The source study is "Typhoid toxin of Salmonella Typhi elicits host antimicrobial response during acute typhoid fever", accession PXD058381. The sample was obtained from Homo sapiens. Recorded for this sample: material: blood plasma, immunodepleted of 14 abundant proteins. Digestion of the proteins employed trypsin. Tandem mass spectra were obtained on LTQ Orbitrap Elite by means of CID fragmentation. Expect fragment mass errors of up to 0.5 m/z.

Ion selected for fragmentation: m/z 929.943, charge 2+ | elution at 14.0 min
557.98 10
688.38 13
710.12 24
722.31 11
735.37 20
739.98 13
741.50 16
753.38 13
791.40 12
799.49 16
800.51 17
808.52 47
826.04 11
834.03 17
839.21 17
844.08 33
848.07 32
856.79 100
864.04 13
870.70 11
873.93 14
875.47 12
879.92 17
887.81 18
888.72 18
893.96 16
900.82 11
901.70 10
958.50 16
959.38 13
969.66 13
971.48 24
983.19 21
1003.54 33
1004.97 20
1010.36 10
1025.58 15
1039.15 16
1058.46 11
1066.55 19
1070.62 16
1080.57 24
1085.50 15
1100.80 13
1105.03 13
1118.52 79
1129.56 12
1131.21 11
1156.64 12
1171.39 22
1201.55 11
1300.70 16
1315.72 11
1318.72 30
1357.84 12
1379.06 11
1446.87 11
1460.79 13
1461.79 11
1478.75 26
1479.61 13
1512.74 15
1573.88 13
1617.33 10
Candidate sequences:
  TAAHC(+57.02)FTVDDKEHSIK | very strong
Molecular formula: C79H123N23O27S | Theoretical neutral mass: 1857.8679 Da | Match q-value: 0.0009 | Protein match: Complement factor B (CFB, P00751) | Observed mass: 1857.871 Da | Specificity: one end was not made by the enzyme | Residues whose order the peaks leave open: T1-A2, K11-H13, S14-K16
Peak labels: 688.38 b(6), 739.98 y(12)++, 741.50 y(6), 808.52 y(13)++, 844.08 y(14)++, 848.07 b(15)-H2O++, 856.79 y(7) or b(15)++, 971.48 y(8), 1003.54 b(9), 1070.62 y(9), 1118.52 b(10), 1300.70 y(11)-H2O, 1318.72 y(11), 1478.75 y(12), 1479.61 y(12) M+1, 1512.74 b(13)